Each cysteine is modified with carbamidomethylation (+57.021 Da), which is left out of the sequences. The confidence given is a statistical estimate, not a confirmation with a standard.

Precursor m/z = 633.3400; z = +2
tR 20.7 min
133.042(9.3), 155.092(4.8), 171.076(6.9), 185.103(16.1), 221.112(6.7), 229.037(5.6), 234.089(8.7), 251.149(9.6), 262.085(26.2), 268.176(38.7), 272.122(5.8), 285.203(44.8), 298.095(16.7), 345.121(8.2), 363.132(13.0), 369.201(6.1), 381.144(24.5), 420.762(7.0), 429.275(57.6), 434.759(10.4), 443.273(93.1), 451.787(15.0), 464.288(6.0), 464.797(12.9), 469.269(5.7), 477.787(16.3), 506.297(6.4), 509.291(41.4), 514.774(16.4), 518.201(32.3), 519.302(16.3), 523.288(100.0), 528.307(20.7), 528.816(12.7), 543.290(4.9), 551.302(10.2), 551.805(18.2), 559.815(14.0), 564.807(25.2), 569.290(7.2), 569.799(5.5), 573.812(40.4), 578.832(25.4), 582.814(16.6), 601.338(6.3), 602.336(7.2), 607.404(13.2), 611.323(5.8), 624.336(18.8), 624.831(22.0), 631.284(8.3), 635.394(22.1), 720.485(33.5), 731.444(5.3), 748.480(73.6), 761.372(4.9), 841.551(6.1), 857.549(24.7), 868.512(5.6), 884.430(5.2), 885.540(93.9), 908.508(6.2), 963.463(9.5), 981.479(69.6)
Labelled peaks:
- b9++, 523.288
- b8+, 885.540
- b8++, 443.273
- b7+, 748.480
- y9+, 981.479
- b2+, 285.203
- b10++, 573.812
- b2-NH3+, 268.176
- a7+, 720.485
- y4+, 518.201
- int. CT, 262.085
- b10-H2O++, 564.807
- a8+, 857.549
- y3+, 381.144
- b6+, 635.394
- parent-NH3++, 624.831
- parent-H2O++, 624.336
- int. HC, 298.095
- b9-NH3++, 514.774
- b5-NH3+, 519.302
- a6+, 607.404
- y3-H2O+, 363.132
- b8-NH3++, 434.759
- int. LH, 251.149
- y9-H2O+, 963.463
- imm. C(cam), 133.042
- int. CT-CO, 234.089
- y5+, 631.284
- y10++, 569.290
- y2+, 221.112
- int. PPGVL, 464.288
- b8-NH3+, 868.512
- y8+, 884.430
Interpretation: KRPPGVLHCTT (confident)
Molecular formula: C54H92N18O15S; Precursor error: -4.4 ppm; Matched intensity: 71%; Bond coverage: 8 of 10; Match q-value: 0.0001; Precursor neutral mass: 1264.665 Da; Residues the ladder does not order: P4-V6

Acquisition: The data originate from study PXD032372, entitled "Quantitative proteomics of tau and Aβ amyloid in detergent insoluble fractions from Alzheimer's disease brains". Species sampled: Homo sapiens. Experimental condition: material: frontal cortex; clinical group: Alzheimer's disease. Digestion protease: Lys-N. MS instrument: Orbitrap Eclipse | fragmentation: HCD.